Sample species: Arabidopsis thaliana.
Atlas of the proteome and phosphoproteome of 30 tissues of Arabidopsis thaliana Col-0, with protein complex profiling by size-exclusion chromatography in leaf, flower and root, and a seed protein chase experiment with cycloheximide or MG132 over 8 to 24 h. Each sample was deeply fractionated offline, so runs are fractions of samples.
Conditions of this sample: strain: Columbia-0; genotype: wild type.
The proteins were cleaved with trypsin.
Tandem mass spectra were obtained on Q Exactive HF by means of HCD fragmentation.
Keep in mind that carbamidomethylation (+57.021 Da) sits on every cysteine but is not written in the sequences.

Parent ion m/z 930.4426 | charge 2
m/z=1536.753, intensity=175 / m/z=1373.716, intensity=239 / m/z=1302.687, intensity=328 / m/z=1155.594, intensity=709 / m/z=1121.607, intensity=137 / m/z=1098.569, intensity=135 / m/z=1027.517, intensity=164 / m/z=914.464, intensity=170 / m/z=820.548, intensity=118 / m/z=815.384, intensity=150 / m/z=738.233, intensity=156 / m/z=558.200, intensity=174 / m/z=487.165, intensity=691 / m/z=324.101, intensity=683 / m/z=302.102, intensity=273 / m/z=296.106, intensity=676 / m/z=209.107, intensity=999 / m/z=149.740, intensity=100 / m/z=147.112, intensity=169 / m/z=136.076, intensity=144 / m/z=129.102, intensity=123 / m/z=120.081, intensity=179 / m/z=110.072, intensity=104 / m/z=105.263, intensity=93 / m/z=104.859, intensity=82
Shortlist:
1. CYYAFGALVSEDLSHK - 0.90
Elemental formula: C84H122N20O26S | Precursor error: +7.9 ppm | Intensity explained: 70% | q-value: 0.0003
Interpreted peaks: immonium H (110.07), immonium F (120.08), y1-H2O (129.10), immonium Y (136.08), y1 (147.11), a2 (296.11), b2 (324.10), b3 (487.17), b4 (558.20), y7 (815.38), y8 (914.46), y10 (1098.57), y11 (1155.59), y12 (1302.69), y13 (1373.72), y14 (1536.75)